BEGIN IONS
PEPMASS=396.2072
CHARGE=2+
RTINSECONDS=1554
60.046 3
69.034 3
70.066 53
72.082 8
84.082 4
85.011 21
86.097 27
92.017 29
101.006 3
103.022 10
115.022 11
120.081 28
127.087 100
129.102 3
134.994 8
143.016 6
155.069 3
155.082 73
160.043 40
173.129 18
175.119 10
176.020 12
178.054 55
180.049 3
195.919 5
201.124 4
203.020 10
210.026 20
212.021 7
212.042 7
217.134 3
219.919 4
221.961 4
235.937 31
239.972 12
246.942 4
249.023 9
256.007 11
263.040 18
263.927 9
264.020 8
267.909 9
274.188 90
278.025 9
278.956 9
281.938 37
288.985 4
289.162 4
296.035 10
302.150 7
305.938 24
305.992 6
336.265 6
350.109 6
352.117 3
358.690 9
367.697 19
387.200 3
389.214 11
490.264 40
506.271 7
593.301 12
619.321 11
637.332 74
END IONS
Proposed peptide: GPFTDVR
Confidence: almost certain, 99%
Formula: C35H54N10O11
Error: +3.1 ppm
Protein match: Fibronectin (FN1, P02751)
Taxon: Homo sapiens
Cleavage: one end was not made by the enzyme
Assignments: 70.07 is immonium P, 72.08 is immonium V, 120.08 is immonium F, 127.09 is a2+, 155.08 is b2+, 175.12 is y1+, 274.19 is y2+, 302.15 is b3+, 358.69 is y6-H2O++, 367.70 is y6++, 387.20 is prec-H2O++, 389.21 is y3+, 490.26 is y4+, 619.32 is y5-H2O+, 637.33 is y5+

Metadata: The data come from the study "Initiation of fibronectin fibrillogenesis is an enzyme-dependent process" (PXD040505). The biological material was derived from Homo sapiens. Proteins reduced with DTT, alkylated with iodoacetamide, trypsin digested in solution or in gel; C18 desalting; reverse-phase nanoLC on a Reprosil capillary; Q Exactive Plus or HF, positive mode, top 10 or top 18 HCD; MaxQuant or Andromeda search with lysine oxidation as a variable modification. Enzyme used for proteolysis: trypsin. Fragmented using HCD.